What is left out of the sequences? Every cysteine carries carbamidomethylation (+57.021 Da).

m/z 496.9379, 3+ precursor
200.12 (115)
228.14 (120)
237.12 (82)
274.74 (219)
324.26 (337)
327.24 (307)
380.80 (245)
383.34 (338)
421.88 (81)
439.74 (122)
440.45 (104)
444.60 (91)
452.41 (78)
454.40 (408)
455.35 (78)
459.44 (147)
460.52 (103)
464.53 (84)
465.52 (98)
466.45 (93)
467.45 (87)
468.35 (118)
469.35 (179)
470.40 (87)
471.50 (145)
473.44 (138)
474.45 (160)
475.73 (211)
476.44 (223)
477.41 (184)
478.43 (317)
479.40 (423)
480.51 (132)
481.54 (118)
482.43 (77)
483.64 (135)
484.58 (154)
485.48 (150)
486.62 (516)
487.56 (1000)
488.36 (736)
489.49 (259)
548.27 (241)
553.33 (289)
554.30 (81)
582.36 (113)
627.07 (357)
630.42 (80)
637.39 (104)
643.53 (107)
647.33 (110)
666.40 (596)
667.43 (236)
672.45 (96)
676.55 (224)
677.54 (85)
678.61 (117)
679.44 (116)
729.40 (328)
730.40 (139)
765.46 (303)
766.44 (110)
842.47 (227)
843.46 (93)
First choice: HVSSHVIFLHQGK
Est. probability: 99%
Molecular formula: C68H105N21O17
Calculated monoisotopic mass: 1487.7997 Da
Error: -5.3 ppm
Bond coverage: 8 of 12
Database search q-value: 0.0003
Peak labels: 469.35 (y_4) | 582.36 (y_5) | 729.40 (y_6) | 842.47 (y_7) | 421.88 (y_7 2+) | 471.50 (y_8 2+) | 627.07 (y_11 2+) | 676.55 (y_12 2+) | 237.12 (b_2) | 548.27 (b_5) | 274.74 (b_5 2+) | 647.33 (b_6) | 380.80 (b_7 2+) | 454.40 (b_8 2+) | 643.53 (b_11 2+) | 452.41 (y_4-NH3) | 324.26 (b_6 2+ or b_3) | 730.40 (y_6 isotope) | 843.46 (y_7 isotope)

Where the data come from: Proteins were proteolysed with trypsin. Analysis was carried out on LTQ Orbitrap Velos. Fragment masses are of low resolution, good to about 0.5 m/z.